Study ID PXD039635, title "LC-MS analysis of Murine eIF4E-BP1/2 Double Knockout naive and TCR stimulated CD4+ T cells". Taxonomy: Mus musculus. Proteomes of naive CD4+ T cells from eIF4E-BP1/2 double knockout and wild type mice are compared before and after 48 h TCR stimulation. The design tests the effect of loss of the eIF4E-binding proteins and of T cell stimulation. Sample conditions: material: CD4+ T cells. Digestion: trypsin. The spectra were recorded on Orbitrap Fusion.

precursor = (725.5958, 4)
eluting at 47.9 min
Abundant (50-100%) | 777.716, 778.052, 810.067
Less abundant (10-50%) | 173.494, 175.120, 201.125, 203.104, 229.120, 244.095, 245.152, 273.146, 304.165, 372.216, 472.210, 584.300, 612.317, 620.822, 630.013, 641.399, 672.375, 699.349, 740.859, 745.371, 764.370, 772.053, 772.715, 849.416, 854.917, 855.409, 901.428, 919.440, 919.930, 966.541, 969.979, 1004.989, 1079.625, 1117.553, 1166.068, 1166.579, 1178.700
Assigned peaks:
mz,ion
175.120,y1
304.165,y2
764.370,y6
901.428,y7
740.859,y12^2+
854.917,y14^2+
1004.989,y17^2+
1117.553,y19^2+
745.371,y19^3+
1166.068,y20^2+
777.716,y20^3+
810.067,y21^3+
229.120,b2
472.210,b4
201.125,a2
778.052,y20^3+ M+1
1166.579,y20^2+ M+1
Matches:
  DLQDPPPQATQEVQVQSHHFSPEER, probable
Formula: C124H187N37O44 | Precursor error: +0.3 ppm | Intensity explained: 53% | From protein: Protein unc-13 homolog D (Unc13d, B2RUP2) | Taxon: Mus musculus